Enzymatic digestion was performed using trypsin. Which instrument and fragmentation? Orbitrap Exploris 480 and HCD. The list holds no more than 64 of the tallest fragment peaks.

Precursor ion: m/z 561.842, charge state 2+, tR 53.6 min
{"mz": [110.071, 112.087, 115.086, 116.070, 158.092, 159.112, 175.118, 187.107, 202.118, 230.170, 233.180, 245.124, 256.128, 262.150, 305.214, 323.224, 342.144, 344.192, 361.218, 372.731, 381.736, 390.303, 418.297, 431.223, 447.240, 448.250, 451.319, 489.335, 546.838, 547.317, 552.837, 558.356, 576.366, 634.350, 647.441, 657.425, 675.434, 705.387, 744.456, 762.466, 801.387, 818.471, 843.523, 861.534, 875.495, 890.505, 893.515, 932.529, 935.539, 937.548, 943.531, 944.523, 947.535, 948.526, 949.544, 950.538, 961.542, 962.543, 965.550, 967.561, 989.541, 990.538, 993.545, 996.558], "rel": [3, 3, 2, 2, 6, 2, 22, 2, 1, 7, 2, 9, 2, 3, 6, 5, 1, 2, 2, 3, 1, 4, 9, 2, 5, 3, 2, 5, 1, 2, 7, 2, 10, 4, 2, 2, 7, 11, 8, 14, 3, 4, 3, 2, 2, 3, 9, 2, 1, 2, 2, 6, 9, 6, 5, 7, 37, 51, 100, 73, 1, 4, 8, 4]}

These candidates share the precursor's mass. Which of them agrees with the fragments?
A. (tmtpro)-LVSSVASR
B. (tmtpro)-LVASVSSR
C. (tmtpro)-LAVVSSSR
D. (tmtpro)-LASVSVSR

Answer: D, (tmtpro)-LASVSVSR.

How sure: high, 99%
What each peak is:
Imm-R-NH3	112.087
y1-NH3+	158.092
y1+	175.118
y2-NH3+	245.124
y2+	262.150
intact tag	305.214
y3-NH3+	344.192
y3+	361.218
a1+	390.303
b1+	418.297
y4-NH3+	431.223
y4+	448.250
b2+	489.335
y5+	547.317
p-H2O++	552.837
b3-H2O+	558.356
b3+	576.366
y6+	634.350
a4+	647.441
b4-H2O+	657.425
b4+	675.434
y7+	705.387
b5-H2O+	744.456
b5+	762.466
b6-H2O+	843.523
b6+	861.534